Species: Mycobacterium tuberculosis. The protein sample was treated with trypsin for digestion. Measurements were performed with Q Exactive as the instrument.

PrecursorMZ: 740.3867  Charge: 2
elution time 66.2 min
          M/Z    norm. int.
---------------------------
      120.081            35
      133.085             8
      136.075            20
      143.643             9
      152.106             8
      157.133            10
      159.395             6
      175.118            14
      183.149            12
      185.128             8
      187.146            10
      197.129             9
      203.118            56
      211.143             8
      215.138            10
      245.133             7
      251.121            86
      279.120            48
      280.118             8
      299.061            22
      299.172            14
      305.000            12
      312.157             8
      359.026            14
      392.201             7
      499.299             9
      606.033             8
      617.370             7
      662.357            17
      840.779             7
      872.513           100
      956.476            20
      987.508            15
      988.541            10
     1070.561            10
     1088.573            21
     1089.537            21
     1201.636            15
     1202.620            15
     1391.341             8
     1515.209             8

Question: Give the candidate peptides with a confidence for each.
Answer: FMLTDPIYGLGPR
How sure: 0.99
Runners-up: none close

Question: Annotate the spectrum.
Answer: imm(F) 120.081 | imm(Y) 136.075 | y1 175.118 | internal PI-CO 183.149 | internal LT-CO 187.146 | internal LT-H2O 197.129 | internal PI 211.143 | internal LT 215.138 | internal ML 245.133 | a2 251.121 | b2 279.120 | b3 392.201 | y5 499.299 | y6 662.357 | y8 872.513 | y9 987.508 | y10-H2O 1070.561 | y10 1088.573 | y11 1201.636

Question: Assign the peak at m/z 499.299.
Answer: m/z 499.299 is y5: the last 5 residues (GLGPR), charge 1+.

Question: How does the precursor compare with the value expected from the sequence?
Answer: Calculated m/z 740.3869 implies an error of -0.2 ppm.

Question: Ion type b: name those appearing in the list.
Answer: b2 and b3.